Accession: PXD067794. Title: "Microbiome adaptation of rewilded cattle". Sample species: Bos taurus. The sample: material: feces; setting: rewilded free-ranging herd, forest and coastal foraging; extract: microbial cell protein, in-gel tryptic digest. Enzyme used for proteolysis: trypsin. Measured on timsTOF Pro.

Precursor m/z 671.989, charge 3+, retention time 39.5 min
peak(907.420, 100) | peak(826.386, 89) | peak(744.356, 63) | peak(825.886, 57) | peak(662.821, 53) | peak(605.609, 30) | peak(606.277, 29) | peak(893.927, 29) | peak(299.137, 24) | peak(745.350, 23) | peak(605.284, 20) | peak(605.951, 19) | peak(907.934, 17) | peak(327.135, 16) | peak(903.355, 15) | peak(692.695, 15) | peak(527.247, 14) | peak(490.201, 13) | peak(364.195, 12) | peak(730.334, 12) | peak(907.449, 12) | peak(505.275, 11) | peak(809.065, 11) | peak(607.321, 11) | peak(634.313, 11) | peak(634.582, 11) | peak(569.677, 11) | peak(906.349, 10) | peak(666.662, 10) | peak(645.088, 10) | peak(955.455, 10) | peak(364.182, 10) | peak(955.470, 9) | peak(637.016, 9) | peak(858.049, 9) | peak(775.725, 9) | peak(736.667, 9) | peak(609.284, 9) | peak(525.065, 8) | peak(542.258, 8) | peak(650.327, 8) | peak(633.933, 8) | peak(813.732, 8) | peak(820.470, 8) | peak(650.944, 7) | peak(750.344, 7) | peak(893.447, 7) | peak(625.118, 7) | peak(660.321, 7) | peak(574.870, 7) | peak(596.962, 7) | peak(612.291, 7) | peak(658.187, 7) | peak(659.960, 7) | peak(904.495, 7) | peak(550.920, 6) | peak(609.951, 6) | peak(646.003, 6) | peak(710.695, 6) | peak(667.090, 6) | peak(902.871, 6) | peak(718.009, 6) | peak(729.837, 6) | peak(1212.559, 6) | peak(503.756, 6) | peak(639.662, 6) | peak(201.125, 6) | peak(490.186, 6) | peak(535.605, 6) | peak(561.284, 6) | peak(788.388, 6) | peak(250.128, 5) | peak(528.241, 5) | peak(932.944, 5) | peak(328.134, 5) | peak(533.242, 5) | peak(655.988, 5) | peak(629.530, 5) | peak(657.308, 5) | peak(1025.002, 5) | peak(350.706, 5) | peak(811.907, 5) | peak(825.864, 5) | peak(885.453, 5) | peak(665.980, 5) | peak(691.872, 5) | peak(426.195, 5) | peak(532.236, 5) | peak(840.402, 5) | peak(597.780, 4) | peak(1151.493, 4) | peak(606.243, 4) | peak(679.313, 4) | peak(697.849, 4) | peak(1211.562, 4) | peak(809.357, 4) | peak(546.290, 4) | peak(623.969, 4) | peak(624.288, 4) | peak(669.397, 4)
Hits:
* SLYYYIQQDTKGDYQ(+0.98)K	more likely than not, 70%
* SLYYYIQQ(+0.98)DTKGDYQK	less likely, 10%
* SLYYYIQ(+0.98)QDTKGDYQK	less likely, 10%
The site of the modification is ambiguous.
Precursor neutral mass: 2012.945 Da
What each peak is, taking the likeliest candidate: 201.13 [b(2)+], 364.18 [b(3)+], 490.20 [int YYY], 527.25 [b(4)+], 533.24 [y(9)-H2O++], 542.26 [y(9)++], 605.28 [y(14)+++], 606.28 [y(10)++], 662.82 [y(11)++], 665.98 [p-H2O+++], 744.36 [y(12)++], 825.89 [y(13)++], 826.39 [y(13)++ iso1], 840.40 [y(7)+], 907.42 [y(14)++], 955.46 [y(8)+], 1211.56 [y(10)+], 1212.56 [y(10)+ iso1]